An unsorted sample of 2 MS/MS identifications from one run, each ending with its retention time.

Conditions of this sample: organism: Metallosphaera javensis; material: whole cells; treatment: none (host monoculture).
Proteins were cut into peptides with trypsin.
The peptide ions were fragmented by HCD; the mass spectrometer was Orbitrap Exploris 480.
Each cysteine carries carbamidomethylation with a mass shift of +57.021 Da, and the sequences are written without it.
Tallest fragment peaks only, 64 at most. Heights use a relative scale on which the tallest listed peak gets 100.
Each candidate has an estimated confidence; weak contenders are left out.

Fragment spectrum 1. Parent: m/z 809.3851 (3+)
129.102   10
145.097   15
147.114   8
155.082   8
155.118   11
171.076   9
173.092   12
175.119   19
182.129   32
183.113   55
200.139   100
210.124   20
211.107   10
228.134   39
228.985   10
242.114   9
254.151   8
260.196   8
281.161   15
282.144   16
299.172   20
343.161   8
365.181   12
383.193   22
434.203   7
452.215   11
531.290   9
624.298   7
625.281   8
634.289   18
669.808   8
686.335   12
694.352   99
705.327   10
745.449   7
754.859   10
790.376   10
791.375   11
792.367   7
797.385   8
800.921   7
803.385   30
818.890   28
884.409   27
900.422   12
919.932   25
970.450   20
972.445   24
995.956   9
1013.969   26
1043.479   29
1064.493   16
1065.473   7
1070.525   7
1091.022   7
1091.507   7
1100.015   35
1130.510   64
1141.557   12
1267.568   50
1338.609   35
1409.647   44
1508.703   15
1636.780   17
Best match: QVATSTAMGAVAAHSAYN(deam)YLNER (0.98)
Fragment ions:
129.102   10 "unassigned"
145.097   15 "int(AT-CO)"
147.114   8 "unassigned"
155.082   8 "int(AT-H2O)"
155.118   11 "unassigned"
171.076   9 "unassigned"
173.092   12 "int(AT)"
175.119   19 "y1"
182.129   32 "unassigned"
183.113   55 "unassigned"
200.139   100 "a2"
210.124   20 "b2-H2O"
211.107   10 "b2-NH3"
228.134   39 "b2"
228.985   10 "unassigned"
242.114   9 "unassigned"
254.151   8 "unassigned"
260.196   8 "unassigned"
281.161   15 "b3-H2O"
282.144   16 "b3-NH3"
299.172   20 "b3"
343.161   8 "unassigned"
365.181   12 "unassigned"
383.193   22 "b4-NH3"
434.203   7 "unassigned"
452.215   11 "unassigned"
531.290   9 "y4"
624.298   7 "unassigned"
625.281   8 "y10-H2O(2+)"
634.289   18 "y10(2+)"
669.808   8 "y11(2+)"
686.335   12 "unassigned"
694.352   99 "y5"
705.327   10 "y12(2+)"
745.449   7 "unassigned"
754.859   10 "y13(2+)"
790.376   10 "b8"
791.375   11 "y6-H2O"
792.367   7 "unassigned"
797.385   8 "unassigned"
800.921   7 "unassigned"
803.385   30 "precursor-H2O(3+)"
818.890   28 "y15(2+)"
884.409   27 "y16(2+)"
900.422   12 "b10-H2O"
919.932   25 "y17(2+)"
970.450   20 "y18(2+)"
972.445   24 "y7"
995.956   9 "unassigned"
1013.969   26 "y19(2+)"
1043.479   29 "y8"
1064.493   16 "y20(2+)"
1065.473   7 "unassigned"
1070.525   7 "b12-H2O"
1091.022   7 "unassigned"
1091.507   7 "y21-NH3(2+)"
1100.015   35 "y21(2+)"
1130.510   64 "y9"
1141.557   12 "unassigned"
1267.568   50 "y10"
1338.609   35 "y11"
1409.647   44 "y12"
1508.703   15 "y13"
1636.780   17 "y15"
RT (min): 45.7

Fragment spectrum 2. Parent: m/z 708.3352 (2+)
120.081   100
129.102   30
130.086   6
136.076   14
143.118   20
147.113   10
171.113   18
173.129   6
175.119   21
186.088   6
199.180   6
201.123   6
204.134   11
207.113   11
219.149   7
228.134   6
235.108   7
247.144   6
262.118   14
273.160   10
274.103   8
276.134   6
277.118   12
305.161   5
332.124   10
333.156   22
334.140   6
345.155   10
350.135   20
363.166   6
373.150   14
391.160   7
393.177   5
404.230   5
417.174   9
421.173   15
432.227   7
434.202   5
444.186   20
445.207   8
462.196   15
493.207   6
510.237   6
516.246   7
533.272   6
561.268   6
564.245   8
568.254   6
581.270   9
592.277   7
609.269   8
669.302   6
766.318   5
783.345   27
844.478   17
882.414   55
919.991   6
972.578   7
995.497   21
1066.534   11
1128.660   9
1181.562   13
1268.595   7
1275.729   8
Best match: FSN(deam)AIVNTFMDR (0.99)
Fragment ions:
120.081   100 "imm F"
129.102   30 "unassigned"
130.086   6 "unassigned"
136.076   14 "unassigned"
143.118   20 "unassigned"
147.113   10 "unassigned"
171.113   18 "unassigned"
173.129   6 "unassigned"
175.119   21 "y1"
186.088   6 "unassigned"
199.180   6 "unassigned"
201.123   6 "unassigned"
204.134   11 "unassigned"
207.113   11 "a2"
219.149   7 "unassigned"
228.134   6 "unassigned"
235.108   7 "b2"
247.144   6 "unassigned"
262.118   14 "unassigned"
273.160   10 "unassigned"
274.103   8 "int(SN(deam)A)"
276.134   6 "unassigned"
277.118   12 "unassigned"
305.161   5 "unassigned"
332.124   10 "b3-H2O"
333.156   22 "unassigned"
334.140   6 "unassigned"
345.155   10 "int(NTF-H2O)"
350.135   20 "b3"
363.166   6 "int(NTF)"
373.150   14 "unassigned"
391.160   7 "unassigned"
393.177   5 "a4"
404.230   5 "unassigned"
417.174   9 "unassigned"
421.173   15 "b4"
432.227   7 "unassigned"
434.202   5 "unassigned"
444.186   20 "unassigned"
445.207   8 "unassigned"
462.196   15 "unassigned"
493.207   6 "unassigned"
510.237   6 "unassigned"
516.246   7 "b5-H2O"
533.272   6 "unassigned"
561.268   6 "unassigned"
564.245   8 "unassigned"
568.254   6 "y4"
581.270   9 "unassigned"
592.277   7 "unassigned"
609.269   8 "unassigned"
669.302   6 "y5"
766.318   5 "y6-NH3"
783.345   27 "y6"
844.478   17 "unassigned"
882.414   55 "y7"
919.991   6 "unassigned"
972.578   7 "unassigned"
995.497   21 "unassigned"
1066.534   11 "y9"
1128.660   9 "unassigned"
1181.562   13 "y10"
1268.595   7 "y11"
1275.729   8 "unassigned"
RT (min): 62.0